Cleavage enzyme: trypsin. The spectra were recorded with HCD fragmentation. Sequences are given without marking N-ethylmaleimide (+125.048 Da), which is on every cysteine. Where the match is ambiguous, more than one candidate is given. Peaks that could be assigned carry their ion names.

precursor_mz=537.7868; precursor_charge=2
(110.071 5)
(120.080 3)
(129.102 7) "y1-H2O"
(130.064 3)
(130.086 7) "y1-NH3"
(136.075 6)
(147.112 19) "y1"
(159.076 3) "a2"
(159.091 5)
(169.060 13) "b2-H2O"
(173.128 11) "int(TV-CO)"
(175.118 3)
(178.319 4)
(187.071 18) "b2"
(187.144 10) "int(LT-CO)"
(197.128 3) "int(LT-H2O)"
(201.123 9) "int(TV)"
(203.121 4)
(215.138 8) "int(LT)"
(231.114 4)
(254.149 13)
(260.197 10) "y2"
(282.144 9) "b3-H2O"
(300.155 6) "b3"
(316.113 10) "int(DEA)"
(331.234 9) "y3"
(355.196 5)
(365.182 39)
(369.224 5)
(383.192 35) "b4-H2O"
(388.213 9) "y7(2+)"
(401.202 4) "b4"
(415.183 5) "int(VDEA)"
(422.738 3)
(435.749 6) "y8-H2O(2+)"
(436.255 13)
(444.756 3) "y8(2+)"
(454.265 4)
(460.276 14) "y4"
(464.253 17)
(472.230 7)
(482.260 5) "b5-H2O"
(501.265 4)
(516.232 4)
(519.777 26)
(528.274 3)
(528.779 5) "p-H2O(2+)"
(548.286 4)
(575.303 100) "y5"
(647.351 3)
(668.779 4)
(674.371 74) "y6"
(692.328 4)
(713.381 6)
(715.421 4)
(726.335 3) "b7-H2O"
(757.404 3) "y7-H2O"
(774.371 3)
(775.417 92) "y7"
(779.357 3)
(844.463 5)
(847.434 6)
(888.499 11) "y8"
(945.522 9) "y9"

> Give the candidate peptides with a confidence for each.
EGLTVDEAIK (confident)